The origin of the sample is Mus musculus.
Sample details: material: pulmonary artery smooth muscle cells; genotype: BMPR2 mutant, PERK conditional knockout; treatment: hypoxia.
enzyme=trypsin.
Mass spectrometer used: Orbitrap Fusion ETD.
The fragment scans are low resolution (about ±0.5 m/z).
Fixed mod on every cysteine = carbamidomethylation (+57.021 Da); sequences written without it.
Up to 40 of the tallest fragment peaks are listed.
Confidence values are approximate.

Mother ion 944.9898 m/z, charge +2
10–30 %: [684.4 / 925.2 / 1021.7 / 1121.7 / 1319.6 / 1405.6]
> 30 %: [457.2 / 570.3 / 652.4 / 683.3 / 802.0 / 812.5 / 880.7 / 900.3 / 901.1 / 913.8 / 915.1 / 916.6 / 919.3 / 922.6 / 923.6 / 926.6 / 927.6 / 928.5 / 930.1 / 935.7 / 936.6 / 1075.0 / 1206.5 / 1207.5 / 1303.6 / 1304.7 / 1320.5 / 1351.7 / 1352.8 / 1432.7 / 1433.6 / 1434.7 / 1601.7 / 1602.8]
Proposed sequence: MRYSPNTQVEILPQGR
Est. probability: 90%
Mods: none | Intensity explained: 32% | Backbone bonds with an ion: 6 of 15 | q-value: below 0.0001 | Taxon: Mus musculus | Order not fixed by the main ion series: M1-R2, Y3-S4, P5-V9, P13-R16
Marked peaks:
457.2 → y4+
570.3 → y5+
683.3 → y6+
812.5 → y7+
1351.7 → y12+
1601.7 → y14+
1206.5 → b10+
1319.6 → b11+
1432.7 → b12+
935.7 → prec-H2O++
684.4 → y6+ 13C
1207.5 → b10+ 13C
1602.8 → y14+ 13C